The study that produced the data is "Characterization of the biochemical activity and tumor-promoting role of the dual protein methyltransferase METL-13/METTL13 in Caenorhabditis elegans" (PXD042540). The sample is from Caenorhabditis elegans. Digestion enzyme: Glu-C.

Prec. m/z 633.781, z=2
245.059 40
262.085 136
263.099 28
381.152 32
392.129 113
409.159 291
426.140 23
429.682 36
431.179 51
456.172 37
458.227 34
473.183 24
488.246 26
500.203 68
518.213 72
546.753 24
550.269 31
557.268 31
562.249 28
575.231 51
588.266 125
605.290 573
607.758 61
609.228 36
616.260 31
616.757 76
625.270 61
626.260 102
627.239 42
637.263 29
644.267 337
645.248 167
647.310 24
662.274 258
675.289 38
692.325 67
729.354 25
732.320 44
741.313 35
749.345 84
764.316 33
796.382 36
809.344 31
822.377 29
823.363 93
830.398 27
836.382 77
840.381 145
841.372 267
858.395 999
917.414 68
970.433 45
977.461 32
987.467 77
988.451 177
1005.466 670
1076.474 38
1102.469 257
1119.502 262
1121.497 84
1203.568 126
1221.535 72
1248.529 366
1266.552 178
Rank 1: TTGGNSGSPVFNE, 99%
Monoisotopic mass: 1265.5524 Da; Share of listed intensity explained: 68%; Bonds covered: 7 of 12; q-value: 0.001; Source protein: Glutamyl endopeptidase (sspA, P0C1U8); Protein positions: 232-244; Neutral mass: 1265.547 Da
Identified fragments: y_5 at 605.290, y_6 at 692.325, y_7 at 749.345, y_8 at 836.382, b_6 at 518.213, b_7 at 575.231, b_8 at 662.274, b_10 at 858.395, b_11 at 1005.466, b_12 at 1119.502, y_5-NH3 at 588.266, y_6-NH3 at 675.289, y_7-NH3 at 732.320, b_6-H2O at 500.203, b_8-H2O at 644.267, b_8-NH3 at 645.248, b_9-H2O at 741.313, b_10-H2O at 840.381, b_10-NH3 at 841.372, b_11-H2O at 987.467, b_11-NH3 at 988.451, b_12-NH3 at 1102.469, a_10 at 830.398, a_11 at 977.461, prec-NH3^2 at 625.270, prec at 1266.552